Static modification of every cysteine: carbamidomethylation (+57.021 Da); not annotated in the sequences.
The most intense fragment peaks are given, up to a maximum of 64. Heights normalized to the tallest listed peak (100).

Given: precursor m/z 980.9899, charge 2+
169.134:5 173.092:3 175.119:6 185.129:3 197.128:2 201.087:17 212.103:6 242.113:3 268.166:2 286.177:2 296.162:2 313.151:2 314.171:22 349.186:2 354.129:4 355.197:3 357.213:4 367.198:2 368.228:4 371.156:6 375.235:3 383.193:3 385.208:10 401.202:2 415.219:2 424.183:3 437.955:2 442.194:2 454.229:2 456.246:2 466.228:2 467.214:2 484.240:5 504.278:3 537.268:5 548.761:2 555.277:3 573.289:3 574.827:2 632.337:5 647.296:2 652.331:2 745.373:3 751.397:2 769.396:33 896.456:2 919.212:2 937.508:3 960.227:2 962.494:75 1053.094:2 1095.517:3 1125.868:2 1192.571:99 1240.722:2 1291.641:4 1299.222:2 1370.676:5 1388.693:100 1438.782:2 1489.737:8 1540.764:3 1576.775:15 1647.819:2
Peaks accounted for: 175.12 = y1+, 375.24 = y3+, 504.28 = y4+, 632.34 = y5+, 1095.52 = y9+, 1291.64 = y11+, 1388.69 = y12+, 1489.74 = y13+, 745.37 = y13++, 1576.78 = y14+, 1647.82 = y15+, 201.09 = b2+, 314.17 = b3+, 385.21 = b4+, 573.29 = b6+, 1370.68 = y12-H2O+, 296.16 = b3-H2O+, 367.20 = b4-H2O+, 454.23 = b5-H2O+, 555.28 = b6-H2O+, 652.33 = b7-H2O+, 751.40 = b8-H2O+, 962.49 = b10-H2O+, 173.09 = a2+, 286.18 = a3+, 357.21 = a4+, 169.13 = internal-PV-CO, 185.13 = internal-LA, 197.13 = internal-PV, 212.10 = internal-PN, 401.20 = internal-ELAS, 424.18 = internal-PNPD
Peptide: AELASTPVPNPDHQESLR, almost certain, 99%
Formula: C83H133N25O30 | Monoisotopic mass: 1959.9650 Da | Explained intensity: 61% | Cleavages seen: 11 of 17 | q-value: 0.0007 | Protein: Synaptopodin 2-like protein (Synpo2l, Q8BWB1) | Observed mass: 1959.965 Da | Order not shown by the fragments: A1-E2, V8-P9, N10-H13, S16-L17

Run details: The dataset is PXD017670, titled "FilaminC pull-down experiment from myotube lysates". Species listed for the study: Homo sapiens and Mus musculus. Pull-down study testing whether FILIP1 and other myotube proteins bind differently to two filamin C (FLNc) fragments. His-tagged FLNc domains 1-3 and domains 18-21 on Ni-NTA beads were used as bait in lysates of differentiated mouse C2 myotubes, with empty beads as control; one gel band per lane was analysed. Sample conditions: strain: C2 myotubes; material: myotube lysate pull-down eluate (gel band). Digestion enzyme: trypsin. Tandem mass spectra were obtained on Q Exactive. Fragments with a clear isotope pattern were recalculated as singly charged ions.